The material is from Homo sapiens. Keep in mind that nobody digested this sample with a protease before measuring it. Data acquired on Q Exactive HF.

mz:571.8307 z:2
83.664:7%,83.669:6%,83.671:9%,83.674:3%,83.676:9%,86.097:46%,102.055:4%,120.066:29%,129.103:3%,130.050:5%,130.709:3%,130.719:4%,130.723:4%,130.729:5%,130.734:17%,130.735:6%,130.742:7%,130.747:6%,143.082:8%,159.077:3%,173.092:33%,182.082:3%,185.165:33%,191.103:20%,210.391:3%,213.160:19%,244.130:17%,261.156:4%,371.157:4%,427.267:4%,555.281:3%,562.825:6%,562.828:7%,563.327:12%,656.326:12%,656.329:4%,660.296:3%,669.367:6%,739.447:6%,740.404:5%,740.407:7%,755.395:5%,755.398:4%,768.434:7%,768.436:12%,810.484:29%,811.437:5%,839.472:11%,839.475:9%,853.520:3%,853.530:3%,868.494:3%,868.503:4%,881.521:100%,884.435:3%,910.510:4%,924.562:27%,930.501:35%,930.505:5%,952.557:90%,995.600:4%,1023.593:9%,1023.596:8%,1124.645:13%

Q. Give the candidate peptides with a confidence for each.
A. IVIERGAAAAAT
Confidence in the match: firm
Next best: -

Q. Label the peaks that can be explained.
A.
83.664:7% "none",83.669:6% "none",83.671:9% "none",83.674:3% "none",83.676:9% "none",86.097:46% "imm L/I",102.055:4% "y_1-H2O",120.066:29% "y_1",129.103:3% "none",130.050:5% "none",130.709:3% "none",130.719:4% "none",130.723:4% "none",130.729:5% "none",130.734:17% "none",130.735:6% "none",130.742:7% "none",130.747:6% "none",143.082:8% "int AA",159.077:3% "none",173.092:33% "y_2-H2O",182.082:3% "none",185.165:33% "a_2",191.103:20% "y_2",210.391:3% "none",213.160:19% "b_2",244.130:17% "y_3-H2O",261.156:4% "none",371.157:4% "none",427.267:4% "none",555.281:3% "none",562.825:6% "precursor-H2O++",562.828:7% "none",563.327:12% "none",656.326:12% "none",656.329:4% "none",660.296:3% "none",669.367:6% "none",739.447:6% "b_7",740.404:5% "none",740.407:7% "none",755.395:5% "none",755.398:4% "none",768.434:7% "none",768.436:12% "none",810.484:29% "b_8",811.437:5% "none",839.472:11% "none",839.475:9% "none",853.520:3% "none",853.530:3% "a_9",868.494:3% "none",868.503:4% "none",881.521:100% "b_9",884.435:3% "none",910.510:4% "none",924.562:27% "a_10",930.501:35% "y_10",930.505:5% "none",952.557:90% "b_10",995.600:4% "a_11",1023.593:9% "b_11",1023.596:8% "none",1124.645:13% "none"

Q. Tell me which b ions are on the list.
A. b2, b7, b8, b9, b10 and b11.

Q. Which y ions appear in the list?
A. y1, y2 and y10.

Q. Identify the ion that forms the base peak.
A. The m/z 881.521 peak is b_9, meaning the first 9 residues (IVIERGAAA), charge 1+.

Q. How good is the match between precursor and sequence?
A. A theoretical m/z of 571.8300 puts the error at +1.2 ppm.